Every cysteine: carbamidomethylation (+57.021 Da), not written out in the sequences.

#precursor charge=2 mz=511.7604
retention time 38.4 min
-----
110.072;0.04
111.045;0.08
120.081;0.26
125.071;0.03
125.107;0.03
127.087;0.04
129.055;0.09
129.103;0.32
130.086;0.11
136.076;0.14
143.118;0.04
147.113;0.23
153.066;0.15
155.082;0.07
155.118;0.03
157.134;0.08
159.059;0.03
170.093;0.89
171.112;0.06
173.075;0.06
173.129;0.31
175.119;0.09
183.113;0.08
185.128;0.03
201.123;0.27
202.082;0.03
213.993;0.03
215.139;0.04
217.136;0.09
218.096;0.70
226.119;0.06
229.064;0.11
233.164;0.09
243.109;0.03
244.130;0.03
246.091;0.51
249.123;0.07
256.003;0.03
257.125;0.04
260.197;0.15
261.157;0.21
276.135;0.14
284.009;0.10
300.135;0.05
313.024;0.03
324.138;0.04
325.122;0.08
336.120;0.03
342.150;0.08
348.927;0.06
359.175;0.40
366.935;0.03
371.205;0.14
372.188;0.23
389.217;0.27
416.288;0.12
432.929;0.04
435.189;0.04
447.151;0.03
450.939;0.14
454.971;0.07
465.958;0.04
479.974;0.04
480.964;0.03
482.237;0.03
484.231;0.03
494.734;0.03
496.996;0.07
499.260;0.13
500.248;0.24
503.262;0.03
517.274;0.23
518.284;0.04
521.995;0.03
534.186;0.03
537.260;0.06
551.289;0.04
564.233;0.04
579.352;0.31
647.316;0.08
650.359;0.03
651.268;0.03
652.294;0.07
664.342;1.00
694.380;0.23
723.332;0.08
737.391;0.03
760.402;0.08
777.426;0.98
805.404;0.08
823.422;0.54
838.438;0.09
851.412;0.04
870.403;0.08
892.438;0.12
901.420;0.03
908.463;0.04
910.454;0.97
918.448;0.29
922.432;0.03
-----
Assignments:
ion	m/z
y5	664.342
y6	777.426
a2	218.096
b2	246.091
b3	359.175
y1-H2O	129.103
y3	389.217
imm. F	120.081
y4-NH3	500.248
y3-NH3	372.188
y4	517.274
y1	147.113
y2	261.157
y3-H2O	371.205
internal-FQ	276.135
y4-H2O	499.260
b2-NH3	229.064
y1-NH3	130.086
y5-NH3	647.316
b3-NH3	342.150
y6-NH3	760.402
internal-QQ	257.125
y7	908.463
y2-NH3	244.130
internal-QN	243.109
Best hit: NMLFQQNK
Reliability: 99%
Molecular formula: C44H71N13O13S
Calculated mass: 1021.5015 Da
Precursor error: +4.6 ppm
Explained intensity: 46%
Observed mass: 1021.506 Da
Order not shown by the fragments: none

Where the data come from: Origin (species): Homo sapiens. Protein digestion was performed with trypsin. MS2 fragmentation method: HCD.